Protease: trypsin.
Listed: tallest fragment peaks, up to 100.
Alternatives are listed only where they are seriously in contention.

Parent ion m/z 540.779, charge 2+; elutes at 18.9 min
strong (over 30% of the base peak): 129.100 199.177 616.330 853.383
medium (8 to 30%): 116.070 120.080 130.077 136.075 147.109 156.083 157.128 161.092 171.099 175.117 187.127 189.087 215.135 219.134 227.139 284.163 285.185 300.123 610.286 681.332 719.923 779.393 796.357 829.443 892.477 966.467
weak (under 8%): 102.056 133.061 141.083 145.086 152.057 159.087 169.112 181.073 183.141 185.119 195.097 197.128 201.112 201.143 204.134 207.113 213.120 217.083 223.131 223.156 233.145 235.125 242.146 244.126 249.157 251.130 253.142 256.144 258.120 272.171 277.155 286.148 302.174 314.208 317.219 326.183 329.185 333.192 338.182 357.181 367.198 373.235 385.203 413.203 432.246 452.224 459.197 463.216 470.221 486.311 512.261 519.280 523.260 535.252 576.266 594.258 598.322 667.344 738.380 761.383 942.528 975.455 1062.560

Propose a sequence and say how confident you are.
STLYPSDLGK (90%)

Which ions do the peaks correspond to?
immonium Y (136.075); a2+ (161.092); b2+ (189.087); y2+ (204.134); b3-H2O+ (284.163); b3+ (302.174); y3+ (317.219); int(PSDL) (413.203); y4+ (432.246); y5+ (519.280); y6-H2O+ (598.322); y6+ (616.330); y7-H2O+ (761.383); y7+ (779.393); y8+ (892.477)

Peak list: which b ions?
b2 and b3.

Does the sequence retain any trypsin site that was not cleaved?
There are none.

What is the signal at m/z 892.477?
m/z: 892.477 | Ion: y8+ | Description: the last 8 residues (LYPSDLGK), charge 1+

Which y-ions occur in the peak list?
y2, y3, y4, y5, y6, y7 and y8.